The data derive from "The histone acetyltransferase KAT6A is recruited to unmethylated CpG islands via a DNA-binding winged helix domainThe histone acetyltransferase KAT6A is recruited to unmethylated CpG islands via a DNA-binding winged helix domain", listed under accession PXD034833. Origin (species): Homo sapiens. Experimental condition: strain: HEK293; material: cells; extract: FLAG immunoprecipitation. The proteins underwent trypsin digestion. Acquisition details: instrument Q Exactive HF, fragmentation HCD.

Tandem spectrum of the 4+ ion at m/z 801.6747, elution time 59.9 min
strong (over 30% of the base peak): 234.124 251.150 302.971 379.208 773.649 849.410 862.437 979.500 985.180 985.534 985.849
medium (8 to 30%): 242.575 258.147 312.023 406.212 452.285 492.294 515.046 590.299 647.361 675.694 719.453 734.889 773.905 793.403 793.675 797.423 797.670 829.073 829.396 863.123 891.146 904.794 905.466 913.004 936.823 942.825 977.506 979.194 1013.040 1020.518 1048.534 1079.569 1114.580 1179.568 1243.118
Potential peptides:
  LHQLKVPTKRPTDYFAEMAKSDLQMQK - 90%
Error: +2.1 ppm | Bonds covered: 11 of 26 | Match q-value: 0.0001 | Precursor neutral mass: 3202.670 Da | Residues the ladder does not order: L1-H2, K5-V6, P7-F15, A16-E17, S21-D22, L23-Q24, M25-K27
Annotated peaks:
251.150  b2
258.147  y2-NH3
379.208  b3
406.212  y3
492.294  b4
590.299  y10++
647.361  y5
675.694  b17+++
719.453  b6
797.423  p-NH3++++
797.670  p-NH3++++ iso1
829.073  y21+++
849.410  y7
904.794  y23+++
913.004  b15++
977.506  y8
985.180  y25+++
1013.040  b17++
1048.534  y9
1179.568  y10
1243.118  y21++